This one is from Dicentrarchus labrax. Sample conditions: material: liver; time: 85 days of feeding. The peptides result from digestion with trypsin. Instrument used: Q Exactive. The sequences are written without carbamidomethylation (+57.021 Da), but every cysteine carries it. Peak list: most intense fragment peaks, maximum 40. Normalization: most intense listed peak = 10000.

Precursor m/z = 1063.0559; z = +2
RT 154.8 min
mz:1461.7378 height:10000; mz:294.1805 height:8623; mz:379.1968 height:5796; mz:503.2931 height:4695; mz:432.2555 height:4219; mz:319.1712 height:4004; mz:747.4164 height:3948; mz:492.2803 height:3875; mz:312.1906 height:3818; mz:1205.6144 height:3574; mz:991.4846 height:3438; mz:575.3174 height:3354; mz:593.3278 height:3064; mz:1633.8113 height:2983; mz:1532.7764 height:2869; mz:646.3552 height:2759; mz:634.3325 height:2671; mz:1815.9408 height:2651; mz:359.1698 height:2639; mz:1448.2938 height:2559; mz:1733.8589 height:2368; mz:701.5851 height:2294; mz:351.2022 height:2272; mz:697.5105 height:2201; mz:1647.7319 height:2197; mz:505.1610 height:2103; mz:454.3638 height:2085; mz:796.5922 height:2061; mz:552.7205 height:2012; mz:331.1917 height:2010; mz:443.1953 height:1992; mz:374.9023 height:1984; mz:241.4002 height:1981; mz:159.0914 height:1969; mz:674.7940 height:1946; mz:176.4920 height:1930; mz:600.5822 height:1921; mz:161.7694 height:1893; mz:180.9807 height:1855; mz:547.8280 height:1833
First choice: (-17.03)-QGLPLTAGAQTLEDLMALSGR (prob. 99%)
Modified residues: cyclisation to pyroglutamate on the N-terminus | Molecular formula: C91H153N25O31S | Share of listed intensity explained: 62% | Cleavages seen: 11 of 20 | From protein: Phospholipid-transporting ATPase (atp8a2, A0A8C4EJH2) | Position in protein: 217-237 | Protein's organism: Dicentrarchus labrax | Neutral mass: 2124.097 Da
Peak assignments:
294.1805	int(PLT-H2O)
312.1906	int(PLT)
319.1712	y3
351.2022	a4
379.1968	b4
432.2555	y4
492.2803	b5
503.2931	y5
575.3174	b6-H2O
593.3278	b6
634.3325	y6
646.3552	b7-H2O
747.4164	y7
991.4846	y9
1205.6144	y11
1461.7378	y14
1532.7764	y15
1633.8113	y16